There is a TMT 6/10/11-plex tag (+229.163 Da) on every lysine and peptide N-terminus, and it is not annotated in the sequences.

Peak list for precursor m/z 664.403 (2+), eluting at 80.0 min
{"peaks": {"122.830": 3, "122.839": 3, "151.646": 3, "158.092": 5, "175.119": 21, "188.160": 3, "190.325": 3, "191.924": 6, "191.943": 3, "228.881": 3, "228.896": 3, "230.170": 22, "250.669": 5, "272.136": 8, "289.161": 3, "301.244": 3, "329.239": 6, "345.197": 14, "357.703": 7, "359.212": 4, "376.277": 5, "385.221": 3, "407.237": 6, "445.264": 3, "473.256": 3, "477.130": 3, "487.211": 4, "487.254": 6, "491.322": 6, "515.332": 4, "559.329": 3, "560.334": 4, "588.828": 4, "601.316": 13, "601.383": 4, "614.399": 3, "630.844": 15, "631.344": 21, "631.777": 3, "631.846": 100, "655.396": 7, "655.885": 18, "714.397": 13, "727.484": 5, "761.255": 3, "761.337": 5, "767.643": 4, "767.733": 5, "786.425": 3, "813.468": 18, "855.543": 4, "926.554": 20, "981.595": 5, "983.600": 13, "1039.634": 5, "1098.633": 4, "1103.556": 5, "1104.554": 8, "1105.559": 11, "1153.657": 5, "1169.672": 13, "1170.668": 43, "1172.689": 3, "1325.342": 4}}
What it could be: {"DQQIVLINR": "confident"}
Neutral mass: 1326.791 Da
Labelled peaks:
175.119	y1
289.161	y2
515.332	y4
614.399	y5
727.484	y6
855.543	y7
983.600	y8
345.197	b1
473.256	b2
601.316	b3
714.397	b4
813.468	b5
926.554	b6
1039.634	b7
158.092	y1-NH3
272.136	y2-NH3
385.221	y3-NH3
445.264	a2
655.396	precursor-H2O^2
655.885	precursor-NH3^2
230.170	tag ion

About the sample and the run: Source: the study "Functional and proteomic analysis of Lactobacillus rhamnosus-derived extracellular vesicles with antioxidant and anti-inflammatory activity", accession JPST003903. Organism: Lacticaseibacillus rhamnosus. Vesicles lysed in 8 M urea, reduced with DTT, alkylated with iodoacetamide, trypsin digested, C18 desalted, TMT 6-plex labelled and pooled; nano-LC on PepMap C18 50 cm, 180 min gradient, Orbitrap Exploris 480. Sample details: strain: BS-Pro-8 (KCTC 15876BP); material: bacterial vesicles (extracellular vesicles and cell-derived vesicles, pooled); method: TMT 6-plex, nano-LC C18, Orbitrap Exploris 480; tmt channels: extracellular vesicles and cell-derived vesicles. Peptides were produced with trypsin as the protease. Which fragmentation method? HCD.